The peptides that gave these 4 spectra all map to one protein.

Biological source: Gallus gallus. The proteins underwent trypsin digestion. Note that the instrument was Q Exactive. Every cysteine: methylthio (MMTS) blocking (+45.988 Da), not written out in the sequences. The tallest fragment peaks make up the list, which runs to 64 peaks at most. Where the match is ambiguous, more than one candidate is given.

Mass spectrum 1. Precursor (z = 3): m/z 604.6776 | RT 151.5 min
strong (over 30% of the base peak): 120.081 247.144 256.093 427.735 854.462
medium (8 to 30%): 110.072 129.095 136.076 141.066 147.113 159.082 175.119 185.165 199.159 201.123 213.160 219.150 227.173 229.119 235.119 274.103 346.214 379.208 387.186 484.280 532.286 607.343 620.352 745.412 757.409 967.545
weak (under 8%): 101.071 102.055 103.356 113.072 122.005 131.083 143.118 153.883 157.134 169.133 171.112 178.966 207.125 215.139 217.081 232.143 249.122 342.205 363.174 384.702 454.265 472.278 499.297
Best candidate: GTDILVFVLPHQFIGR
Chance of being right: 0.99
Assigned peaks: imm Q = 101.07, imm H = 110.07, imm F = 120.08, a2 = 131.08, b2-18 = 141.07, internal IG-28 = 143.12, internal IG = 171.11, y1 = 175.12, internal LV-28 = 185.17, internal DI-28 = 201.12, internal PH-28 = 207.13, internal LV = 213.16, internal TD = 217.08, internal VF-28 = 219.15, internal DI = 229.12, y2 = 232.14, internal PH = 235.12, internal VF = 247.14, b3-18 = 256.09, b3 = 274.10, internal DIL = 342.21, internal VFV = 346.21, y6^2+ = 379.21, b4 = 387.19, y7^2+ = 427.74, y8^2+ = 484.28, y10^2+ = 607.34, y5 = 620.35, y6 = 757.41, y7 = 854.46, y8 = 967.55

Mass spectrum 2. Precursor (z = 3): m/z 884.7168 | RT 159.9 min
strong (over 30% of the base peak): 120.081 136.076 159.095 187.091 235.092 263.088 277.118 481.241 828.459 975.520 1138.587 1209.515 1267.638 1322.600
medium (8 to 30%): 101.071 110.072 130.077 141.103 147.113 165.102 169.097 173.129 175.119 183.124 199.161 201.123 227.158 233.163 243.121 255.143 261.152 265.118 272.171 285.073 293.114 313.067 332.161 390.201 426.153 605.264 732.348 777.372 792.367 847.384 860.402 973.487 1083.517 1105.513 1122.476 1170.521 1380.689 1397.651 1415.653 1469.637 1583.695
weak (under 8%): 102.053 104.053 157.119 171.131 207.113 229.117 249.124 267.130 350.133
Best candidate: ICYEGESIQNFISCLQNHPEHV
Chance of being right: 0.99
Assigned peaks: imm Q = 101.07, imm H = 110.07, imm F = 120.08, imm Y = 136.08, internal SI-28 = 173.13, internal SI = 201.12, a2 = 235.09, y2 = 255.14, b2 = 263.09, internal YE-28 = 265.12, internal CY-28 = 285.07, internal YE = 293.11, internal CY = 313.07, internal YEG = 350.13, b3 = 426.15, y4 = 481.24, y10^2+ = 605.26, y6 = 732.35, y13^2+ = 792.37, y14-18^2+ = 847.38, y7 = 860.40, y8 = 973.49, y9 = 1122.48, y10 = 1209.52, y11 = 1322.60, y13 = 1583.70

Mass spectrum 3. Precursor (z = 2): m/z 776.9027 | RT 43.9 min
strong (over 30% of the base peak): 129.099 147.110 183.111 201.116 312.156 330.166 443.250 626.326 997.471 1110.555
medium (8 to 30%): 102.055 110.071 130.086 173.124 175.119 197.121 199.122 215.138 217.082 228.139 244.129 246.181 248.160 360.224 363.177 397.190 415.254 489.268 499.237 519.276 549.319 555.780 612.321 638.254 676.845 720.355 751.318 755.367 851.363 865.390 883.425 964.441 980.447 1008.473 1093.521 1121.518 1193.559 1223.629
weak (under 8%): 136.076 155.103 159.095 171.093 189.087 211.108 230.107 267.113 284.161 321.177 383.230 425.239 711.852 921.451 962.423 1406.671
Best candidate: LSEIINQEHENVK
Chance of being right: 0.99
Assigned peaks: imm E = 102.06, imm H = 110.07, y1-17 = 130.09, y1 = 147.11, b2-18 = 183.11, internal SE-28 = 189.09, internal SE = 217.08, y2 = 246.18, b3-18 = 312.16, b3 = 330.17, y3 = 360.22, a4 = 415.25, b4-18 = 425.24, b4 = 443.25, y4 = 489.27, y8^2+ = 499.24, y9^2+ = 555.78, y10^2+ = 612.32, y5 = 626.33, y11^2+ = 676.85, y12-17^2+ = 711.85, y12^2+ = 720.36, y6 = 755.37, y7 = 883.43, y8-17 = 980.45, y8 = 997.47, y9-17 = 1093.52, y9 = 1110.56, y10 = 1223.63, b12 = 1406.67

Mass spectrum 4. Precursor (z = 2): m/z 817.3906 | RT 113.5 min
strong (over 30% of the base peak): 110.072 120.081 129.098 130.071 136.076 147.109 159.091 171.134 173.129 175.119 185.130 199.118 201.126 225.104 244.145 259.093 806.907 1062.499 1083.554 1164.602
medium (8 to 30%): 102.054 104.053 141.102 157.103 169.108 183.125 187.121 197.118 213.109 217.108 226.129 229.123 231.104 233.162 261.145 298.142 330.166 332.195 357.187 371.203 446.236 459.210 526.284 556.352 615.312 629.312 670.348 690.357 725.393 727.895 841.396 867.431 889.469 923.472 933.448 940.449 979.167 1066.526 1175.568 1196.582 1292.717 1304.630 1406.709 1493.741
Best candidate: SIEELENEMLNGQK
Chance of being right: 0.99
Assigned peaks: imm E = 102.05, imm M = 104.05, a2 = 173.13, b2 = 201.13, b3 = 330.17, y3 = 332.20, y4 = 446.24, b4 = 459.21, y6 = 690.36, y8 = 933.45, y9 = 1062.50, y10 = 1175.57, y11 = 1304.63

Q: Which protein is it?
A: Glycerol-3-phosphate dehydrogenase [NAD(+)] (GPD1L2, A0A8V0ZEK2).

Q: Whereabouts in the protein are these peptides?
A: LSEIINQEHENVK (81-93), GTDILVFVLPHQFIGR (116-131), SIEELENEMLNGQK (314-327), ICYEGESIQNFISCLQNHPEHV (359-380).

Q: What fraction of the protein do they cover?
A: Residues covered: 65; residues in the protein: 380; coverage: 17%.